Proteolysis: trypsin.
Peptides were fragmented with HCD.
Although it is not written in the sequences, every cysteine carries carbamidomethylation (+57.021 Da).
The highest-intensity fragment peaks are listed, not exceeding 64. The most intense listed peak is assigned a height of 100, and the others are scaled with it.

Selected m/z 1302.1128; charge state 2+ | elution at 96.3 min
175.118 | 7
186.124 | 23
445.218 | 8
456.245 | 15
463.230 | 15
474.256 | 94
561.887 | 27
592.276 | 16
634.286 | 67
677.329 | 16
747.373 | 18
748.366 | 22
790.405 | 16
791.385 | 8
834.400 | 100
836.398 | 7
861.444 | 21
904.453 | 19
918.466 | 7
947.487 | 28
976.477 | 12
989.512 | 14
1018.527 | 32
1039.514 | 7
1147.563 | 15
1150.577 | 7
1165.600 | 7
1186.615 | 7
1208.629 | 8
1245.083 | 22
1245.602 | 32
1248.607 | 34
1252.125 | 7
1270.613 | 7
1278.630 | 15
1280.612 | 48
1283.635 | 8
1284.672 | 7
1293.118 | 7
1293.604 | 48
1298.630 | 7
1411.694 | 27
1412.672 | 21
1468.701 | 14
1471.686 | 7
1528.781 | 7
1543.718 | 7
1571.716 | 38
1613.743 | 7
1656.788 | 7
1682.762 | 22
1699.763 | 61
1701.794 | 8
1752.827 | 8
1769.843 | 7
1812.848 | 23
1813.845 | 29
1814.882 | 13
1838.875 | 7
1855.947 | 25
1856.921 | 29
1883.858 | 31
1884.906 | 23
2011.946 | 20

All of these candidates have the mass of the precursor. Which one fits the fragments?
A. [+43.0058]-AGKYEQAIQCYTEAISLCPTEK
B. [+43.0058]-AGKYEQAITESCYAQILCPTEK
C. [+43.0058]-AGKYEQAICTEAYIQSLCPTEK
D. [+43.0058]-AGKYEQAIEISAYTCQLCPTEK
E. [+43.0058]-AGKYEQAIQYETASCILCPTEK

[+43.0058]-AGKYEQAIQCYTEAISLCPTEK, labeled A.

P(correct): 95%
Fragment assignments:
ion	m/z
internal GK	186.124
b4-H2O	445.218
y4-H2O	456.245
b4	463.230
y4	474.256
b5	592.276
y5	634.286
y6	747.373
y7	834.400
b8	904.453
y8	947.487
b17-H2O^2	976.477
y9	1018.527
y10	1147.563
y21^2	1245.083
y11	1248.607
precursor-H2O^2	1293.118
precursor-NH3^2	1293.604
y12	1411.694
y13	1571.716
y14-NH3	1682.762
y14	1699.763
b15	1769.843
y15	1812.848
y15+i	1813.845
y16	1883.858
y17	2011.946